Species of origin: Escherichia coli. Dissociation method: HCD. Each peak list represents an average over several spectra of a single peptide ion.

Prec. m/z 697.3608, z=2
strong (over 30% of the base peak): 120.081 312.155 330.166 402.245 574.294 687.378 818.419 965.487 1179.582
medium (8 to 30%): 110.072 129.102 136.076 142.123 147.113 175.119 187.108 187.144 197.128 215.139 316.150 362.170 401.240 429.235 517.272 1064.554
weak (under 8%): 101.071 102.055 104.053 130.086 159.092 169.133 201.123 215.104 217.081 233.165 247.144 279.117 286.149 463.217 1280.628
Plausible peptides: {"LTDVFMIGDVQR": "near certain, 99%"}
Modified residues: none | Formula: C61H100N16O19S | Monoisotopic mass: 1392.7071 Da | Matched intensity: 87% | Backbone bonds with an ion: 10 of 11 | Protein match: Putative oxidoreductase YgfK (ygfK, Q46811) | Protein's organism: Escherichia coli | Order taken from the database: V10-Q11
Assignments:
101.071 immonium Q
104.053 immonium M
120.081 immonium F
175.119 y1+
187.108 internal DV-CO
187.144 a2+
197.128 b2-H2O+
215.104 internal DV
215.139 b2+
217.081 internal TD
247.144 internal VF
279.117 internal FM
286.149 y2-NH3+
312.155 b3-H2O+
316.150 internal TDV
330.166 b3+
362.170 internal DVF
401.240 a4+
402.245 y3+
429.235 b4+
463.217 internal TDVF
517.272 y4+
574.294 y5+
687.378 y6+
818.419 y7+
965.487 y8+
1064.554 y9+
1179.582 y10+
1280.628 y11+